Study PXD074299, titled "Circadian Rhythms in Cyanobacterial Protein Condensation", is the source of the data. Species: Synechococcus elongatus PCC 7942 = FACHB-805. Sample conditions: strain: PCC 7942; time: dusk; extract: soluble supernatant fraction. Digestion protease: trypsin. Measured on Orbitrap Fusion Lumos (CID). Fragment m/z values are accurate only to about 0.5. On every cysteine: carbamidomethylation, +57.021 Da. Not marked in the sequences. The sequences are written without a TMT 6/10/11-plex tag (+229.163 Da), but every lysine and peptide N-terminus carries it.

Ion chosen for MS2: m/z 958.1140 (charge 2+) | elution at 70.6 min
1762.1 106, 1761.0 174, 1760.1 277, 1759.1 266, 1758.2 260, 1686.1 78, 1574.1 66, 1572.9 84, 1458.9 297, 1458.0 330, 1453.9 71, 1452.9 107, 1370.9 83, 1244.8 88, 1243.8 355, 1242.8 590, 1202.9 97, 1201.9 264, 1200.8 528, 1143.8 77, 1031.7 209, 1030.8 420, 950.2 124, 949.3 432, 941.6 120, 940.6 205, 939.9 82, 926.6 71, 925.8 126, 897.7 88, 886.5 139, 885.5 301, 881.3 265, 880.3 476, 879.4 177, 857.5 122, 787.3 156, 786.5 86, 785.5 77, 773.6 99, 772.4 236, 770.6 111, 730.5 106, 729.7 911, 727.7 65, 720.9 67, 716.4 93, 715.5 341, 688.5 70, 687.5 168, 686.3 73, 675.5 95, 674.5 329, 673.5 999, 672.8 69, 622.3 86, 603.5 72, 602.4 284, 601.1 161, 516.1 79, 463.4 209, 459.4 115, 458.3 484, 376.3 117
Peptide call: LDSGIGIKPISK (very strong)
Formula: C79[13C]12H158N17[15N]3O23
Precursor mass error: +0.6 ppm
Matched intensity: 71%
Bonds covered: 10 of 11
Observed mass: 1914.213 Da
Order not shown by the fragments: P9-I10
Annotated peaks: y_1 376.3, y_2 463.4, y_4 673.5, y_5 1030.8, y_6 1143.8, y_7 1200.8, y_7^2+ 601.1, y_9 1370.9, y_9^2+ 686.3, y_10 1458.0, y_10^2+ 729.7, y_11 1572.9, y_11^2+ 787.3, b_2 458.3, b_4 602.4, b_5 715.5, b_6 772.4, b_7 885.5, b_8 1242.8, b_10 1452.9, b_11^2+ 770.6, a_5 687.5, a_7 857.5, prec-H2O^2+ 949.3, b_2 isotope 459.4, b_4 isotope 603.5, y_4 isotope 674.5, b_5 isotope 716.4, b_6 isotope 773.6, b_7 isotope 886.5, y_5 isotope 1031.7, y_7 isotope 1201.9, b_8 isotope 1243.8, b_10 isotope 1453.9, y_10 isotope 1458.9, y_11 isotope 1574.1